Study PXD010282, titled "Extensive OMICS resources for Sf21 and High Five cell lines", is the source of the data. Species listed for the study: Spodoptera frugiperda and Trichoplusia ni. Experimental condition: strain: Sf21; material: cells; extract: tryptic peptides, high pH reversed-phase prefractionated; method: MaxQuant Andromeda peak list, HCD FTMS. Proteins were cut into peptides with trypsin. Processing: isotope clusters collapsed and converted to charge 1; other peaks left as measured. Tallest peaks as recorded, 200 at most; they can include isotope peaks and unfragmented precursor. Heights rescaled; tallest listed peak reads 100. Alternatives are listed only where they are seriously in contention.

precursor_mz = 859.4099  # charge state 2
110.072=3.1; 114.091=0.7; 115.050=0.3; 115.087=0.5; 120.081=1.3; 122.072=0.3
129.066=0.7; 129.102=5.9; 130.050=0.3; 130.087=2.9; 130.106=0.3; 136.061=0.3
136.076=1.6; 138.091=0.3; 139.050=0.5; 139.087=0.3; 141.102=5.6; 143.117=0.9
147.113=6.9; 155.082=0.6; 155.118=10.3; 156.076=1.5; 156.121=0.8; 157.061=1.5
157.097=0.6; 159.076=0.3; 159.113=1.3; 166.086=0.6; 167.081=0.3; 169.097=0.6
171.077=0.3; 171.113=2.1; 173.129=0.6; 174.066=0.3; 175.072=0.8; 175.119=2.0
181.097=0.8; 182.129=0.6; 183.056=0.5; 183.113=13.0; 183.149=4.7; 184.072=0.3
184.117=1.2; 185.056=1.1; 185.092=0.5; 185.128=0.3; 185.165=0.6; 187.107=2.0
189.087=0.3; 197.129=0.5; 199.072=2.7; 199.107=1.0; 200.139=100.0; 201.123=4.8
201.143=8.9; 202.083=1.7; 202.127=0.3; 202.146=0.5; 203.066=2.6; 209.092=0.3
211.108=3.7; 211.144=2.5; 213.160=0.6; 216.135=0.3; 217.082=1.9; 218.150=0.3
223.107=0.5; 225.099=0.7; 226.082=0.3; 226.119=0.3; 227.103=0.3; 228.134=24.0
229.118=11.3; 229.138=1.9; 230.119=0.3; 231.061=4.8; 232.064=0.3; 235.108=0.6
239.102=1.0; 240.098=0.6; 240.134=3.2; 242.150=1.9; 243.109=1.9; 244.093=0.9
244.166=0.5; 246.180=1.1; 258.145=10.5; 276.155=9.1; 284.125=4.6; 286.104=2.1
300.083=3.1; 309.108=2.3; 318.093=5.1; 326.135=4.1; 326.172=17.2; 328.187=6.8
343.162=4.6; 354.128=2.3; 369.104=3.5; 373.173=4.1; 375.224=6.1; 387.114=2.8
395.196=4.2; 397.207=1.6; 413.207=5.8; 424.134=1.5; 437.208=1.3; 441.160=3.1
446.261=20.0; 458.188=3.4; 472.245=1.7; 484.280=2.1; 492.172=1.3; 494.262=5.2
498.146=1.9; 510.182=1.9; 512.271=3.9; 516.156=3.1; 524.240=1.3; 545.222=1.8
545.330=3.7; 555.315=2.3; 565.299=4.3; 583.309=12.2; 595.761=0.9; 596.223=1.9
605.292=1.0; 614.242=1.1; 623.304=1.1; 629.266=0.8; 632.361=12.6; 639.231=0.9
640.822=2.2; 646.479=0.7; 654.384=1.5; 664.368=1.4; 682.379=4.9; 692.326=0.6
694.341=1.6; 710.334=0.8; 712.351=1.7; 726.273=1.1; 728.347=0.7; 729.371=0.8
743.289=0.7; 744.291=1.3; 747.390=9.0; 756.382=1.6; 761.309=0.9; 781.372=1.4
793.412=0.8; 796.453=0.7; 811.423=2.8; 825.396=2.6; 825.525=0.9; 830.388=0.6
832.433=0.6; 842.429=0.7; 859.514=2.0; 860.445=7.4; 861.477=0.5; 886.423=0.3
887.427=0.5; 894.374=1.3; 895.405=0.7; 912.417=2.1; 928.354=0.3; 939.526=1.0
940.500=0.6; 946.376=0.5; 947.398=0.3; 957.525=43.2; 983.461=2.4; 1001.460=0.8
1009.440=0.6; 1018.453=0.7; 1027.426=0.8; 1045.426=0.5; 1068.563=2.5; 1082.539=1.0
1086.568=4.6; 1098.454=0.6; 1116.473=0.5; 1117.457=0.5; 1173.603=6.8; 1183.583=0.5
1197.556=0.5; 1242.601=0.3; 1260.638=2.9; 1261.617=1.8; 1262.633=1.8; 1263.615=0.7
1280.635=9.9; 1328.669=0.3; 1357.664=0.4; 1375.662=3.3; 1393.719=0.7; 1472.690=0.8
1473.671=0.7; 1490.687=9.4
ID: NIDDSSEPIDSVAVEK
Certainty: secure
Mods: none
Chemical formula: C71H116N18O31
Calculated monoisotopic mass: 1716.8054 Da
Explained intensity: 66%
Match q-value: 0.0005
Protein's organism: Spodoptera frugiperda
Precursor neutral mass: 1716.805 Da
Order not shown by the fragments: N1-I2, P8-I9
Explained peaks:
| m/z | ion |
|---|---|
| 147.113 | y1 |
| 276.155 | y2 |
| 375.224 | y3 |
| 446.261 | y4 |
| 545.330 | y5 |
| 632.361 | y6 |
| 747.390 | y7 |
| 957.525 | y9 |
| 1086.568 | y10 |
| 1173.603 | y11 |
| 1260.638 | y12 |
| 1375.662 | y13 |
| 1490.687 | y14 |
| 228.134 | b2 |
| 343.162 | b3 |
| 458.188 | b4 |
| 545.222 | b5 |
| 129.102 | y1-18 |
| 130.087 | y1-17 |
| 258.145 | y2-18 |
| 940.500 | y9-17 |
| 1068.563 | y10-18 |
| 1473.671 | y14-17 |
| 211.108 | b2-17 |
| 326.135 | b3-17 |
| 441.160 | b4-17 |
| 614.242 | b6-18 |
| 743.289 | b7-18 |
| 200.139 | a2 |
| 143.117 | VA-28 internal |
| 157.061 | SS-18 internal |
| 159.113 | SV-28 internal |
| 169.097 | SV-18 internal |
| 171.113 | VA internal |
| 175.072 | SS internal |
| 183.149 | PI-28 internal |
| 185.056 | DS-18 internal |
| 187.107 | SV internal |
| 189.087 | SE-28 internal |
| 199.072 | SE-18 internal |
| 199.107 | EP-28 internal |
| 201.123 | ID-28 internal |
| 203.066 | DS internal |
| 209.092 | EP-18 internal |
| 211.144 | PI internal |
| 217.082 | SE internal |
| 227.103 | EP internal |
| 229.118 | ID internal |
| 231.061 | DD internal |
| 300.083 | DDS-18 internal |
| 318.093 | DDS internal |
| 326.172 | PID internal |
| 373.173 | DSVA internal |
| 512.271 | PIDSV internal |
| 583.309 | PIDSVA internal |
| 130.106 | y1-18 M+1 |
| 201.143 | a2 M+1 |
| 202.127 | ID-28 internal M+1 |
| 202.146 | a2 M+2 |
| 229.138 | b2 M+1 |
| 230.119 | ID internal M+1 |
| 232.064 | DD internal M+1 |